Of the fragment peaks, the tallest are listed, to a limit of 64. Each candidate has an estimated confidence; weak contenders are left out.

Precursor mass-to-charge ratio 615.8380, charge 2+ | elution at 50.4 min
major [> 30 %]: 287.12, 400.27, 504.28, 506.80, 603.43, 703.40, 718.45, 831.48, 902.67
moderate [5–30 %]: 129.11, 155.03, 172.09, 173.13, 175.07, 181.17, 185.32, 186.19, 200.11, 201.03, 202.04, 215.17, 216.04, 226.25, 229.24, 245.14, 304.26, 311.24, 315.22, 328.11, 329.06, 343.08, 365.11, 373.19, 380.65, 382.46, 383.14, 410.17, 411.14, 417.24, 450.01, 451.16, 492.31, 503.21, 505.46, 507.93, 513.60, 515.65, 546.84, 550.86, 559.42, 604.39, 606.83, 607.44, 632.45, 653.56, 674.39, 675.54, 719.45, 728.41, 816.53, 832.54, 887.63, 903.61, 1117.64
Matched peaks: 175.07 [y1 +R] | 304.26 [y2 +E] | 417.24 [y3 +I] | 504.28 [y4 +S] | 603.43 [y5 +V] | 718.45 [y6 +D] | 831.48 [y7 +L] | 902.67 [y8 +A] | 1117.64 [y10 +SQ] | 559.42 [y10++] | 329.06 [b3 +LSQ] | 400.27 [b4 +A] | 287.12 [y2-NH3] | 506.80 [y9-H2O++] | 311.24 [b3-H2O] | 383.14 [b4-NH3] | 606.83 [precursor-H2O++] | 505.46 [y4 13C] | 604.39 [y5 13C] | 719.45 [y6 13C] | 832.54 [y7 13C] | 903.61 [y8 13C]
Best hit: LSQALDVSIER, probability 99%
Mods: none | Molecular formula: C52H91N15O19 | Calculated monoisotopic mass: 1229.6616 Da | Explained intensity: 61% | Bonds covered: 9 of 10 | From protein: Helix-turn-helix transcriptional regulator (BK022_13645, A0A1S1P4R0) | Residues: 74-84 | Organism: Methylorubrum extorquens | Precursor neutral mass: 1229.661 Da

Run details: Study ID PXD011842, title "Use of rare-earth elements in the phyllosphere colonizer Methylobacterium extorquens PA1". Organism(s): Methylorubrum extorquens PA1. Sample details: strain: PA1; material: bacterial cells. enzyme=trypsin. The peptide ions were fragmented by HCD; the mass spectrometer was Orbitrap Fusion. Fragments were measured at unit resolution, so match them within 0.5 m/z.